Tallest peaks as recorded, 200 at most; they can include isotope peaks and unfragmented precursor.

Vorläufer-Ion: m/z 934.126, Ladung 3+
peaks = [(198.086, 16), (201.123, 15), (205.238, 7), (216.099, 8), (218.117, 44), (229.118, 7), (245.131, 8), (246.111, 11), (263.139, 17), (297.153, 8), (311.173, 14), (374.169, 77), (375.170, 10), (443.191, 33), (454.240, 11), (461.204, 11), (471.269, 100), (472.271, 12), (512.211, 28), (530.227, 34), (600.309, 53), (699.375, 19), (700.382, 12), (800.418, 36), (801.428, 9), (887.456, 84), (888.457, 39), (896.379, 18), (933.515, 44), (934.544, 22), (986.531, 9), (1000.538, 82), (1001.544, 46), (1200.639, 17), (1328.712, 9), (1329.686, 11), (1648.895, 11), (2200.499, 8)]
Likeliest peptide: VFQSSANYAEN[Deamidated]FIQSIISTVEPAQR [speculative]; alternatively VFQSSAN[Deamidated]YAENFIQSIISTVEPAQR [speculative]; alternatively VFQ[Deamidated]SSANYAENFIQSIISTVEPAQR [speculative]; alternatively VFQSSANYAENFIQ[Deamidated]SIISTVEPAQR [speculative]
Localization is not certain.
Taxon: Homo sapiens
Fragment matches for the leading candidate:
471.269 → y4
600.309 → y5 +E
699.375 → y6 +V
800.418 → y7 +T
887.456 → y8 +S
1000.538 → y9 +I
1200.639 → y11 +SI
1328.712 → y12 +Q
454.240 → y4-NH3
198.086 → QS-H2O internal
201.123 → SI internal
216.099 → QS internal
229.118 → VE internal
297.153 → PAQ internal
472.271 → y4+i
700.382 → y6+i
801.428 → y7+i
888.457 → y8+i
1001.544 → y9+i

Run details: Sample species: Homo sapiens. Experimental condition: material: cell line; strain: OVSAHO. Proteolysis was carried out with trypsin. Fragmentation by HCD.